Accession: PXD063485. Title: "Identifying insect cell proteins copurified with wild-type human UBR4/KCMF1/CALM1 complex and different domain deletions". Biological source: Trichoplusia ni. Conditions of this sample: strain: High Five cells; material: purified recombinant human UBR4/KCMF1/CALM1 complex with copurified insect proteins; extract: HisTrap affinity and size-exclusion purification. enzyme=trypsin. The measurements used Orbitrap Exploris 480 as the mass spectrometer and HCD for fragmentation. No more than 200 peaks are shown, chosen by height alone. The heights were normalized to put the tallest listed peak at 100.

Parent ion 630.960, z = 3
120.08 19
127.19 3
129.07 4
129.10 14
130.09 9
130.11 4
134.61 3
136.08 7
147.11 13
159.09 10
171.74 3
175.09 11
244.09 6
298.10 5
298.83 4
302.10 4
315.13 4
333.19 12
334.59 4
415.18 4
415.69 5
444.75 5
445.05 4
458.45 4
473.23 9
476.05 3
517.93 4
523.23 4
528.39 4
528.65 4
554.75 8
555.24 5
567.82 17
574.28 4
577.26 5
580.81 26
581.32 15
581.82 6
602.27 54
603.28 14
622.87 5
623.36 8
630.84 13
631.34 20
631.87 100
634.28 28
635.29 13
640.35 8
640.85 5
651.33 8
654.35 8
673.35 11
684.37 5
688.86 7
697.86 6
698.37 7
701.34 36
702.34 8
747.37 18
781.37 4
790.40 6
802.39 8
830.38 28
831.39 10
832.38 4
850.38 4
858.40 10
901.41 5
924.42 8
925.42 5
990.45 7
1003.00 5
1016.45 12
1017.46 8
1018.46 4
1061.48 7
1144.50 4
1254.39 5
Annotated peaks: 129.07 = int(GA) | 129.10 = y1-H2O | 130.09 = y1-NH3 | 147.11 = y1 | 159.09 = immonium W | 244.09 = int(DQ) | 302.10 = int(GDE) | 315.13 = int(ADQ) | 333.19 = y2 | 415.18 = int(VEAD) | 415.69 = b7^2+ | 473.23 = b4 | 574.28 = a5 | 577.26 = y4 | 602.27 = b5 | 603.28 = b5 iso1 | 634.28 = y5 | 635.29 = y5 iso1 | 673.35 = a6 | 701.34 = b6 | 702.34 = b6 iso1 | 747.37 = y6 | 802.39 = a7 | 830.38 = b7 | 831.39 = b7 iso1 | 832.38 = b7 iso2 | 858.40 = y7-NH3 | 901.41 = b8 | 990.45 = y8 | 1016.45 = b9 | 1017.46 = b9 iso1 | 1018.46 = b9 iso2 | 1061.48 = y9 | 1144.50 = b10
Possible sequences:
1) (+57.02)-RMGAEVEADQLGDEWK (60%)
2) RM(+57.02)GAEVEADQLGDEWK (5%)
3) something unlisted (35%)
Too few site-determining ions to place the modification firmly.